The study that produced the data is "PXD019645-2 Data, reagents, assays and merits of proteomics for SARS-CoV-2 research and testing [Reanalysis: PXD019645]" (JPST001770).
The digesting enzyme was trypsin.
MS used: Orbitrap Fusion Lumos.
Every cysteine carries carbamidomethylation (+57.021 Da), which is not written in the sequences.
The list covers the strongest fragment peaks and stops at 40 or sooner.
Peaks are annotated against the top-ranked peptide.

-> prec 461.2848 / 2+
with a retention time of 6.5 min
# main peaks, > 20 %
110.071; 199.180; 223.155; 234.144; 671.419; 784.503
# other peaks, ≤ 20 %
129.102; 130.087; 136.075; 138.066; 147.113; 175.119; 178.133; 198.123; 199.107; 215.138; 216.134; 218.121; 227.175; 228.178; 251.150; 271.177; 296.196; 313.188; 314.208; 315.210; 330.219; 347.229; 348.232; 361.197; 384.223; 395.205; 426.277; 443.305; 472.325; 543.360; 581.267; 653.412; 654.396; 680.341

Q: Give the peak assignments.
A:
110.071	H immonium
175.119	y1
223.155	a2
251.150	b2
271.177	y2-NH3
313.188	int(IQA)
361.197	b3-H2O
384.223	int(QALA)
472.325	y4
543.360	y5
654.396	y6-NH3
671.419	y6
784.503	y7

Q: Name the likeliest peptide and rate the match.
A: HIQALAIR
Probability correct: 99%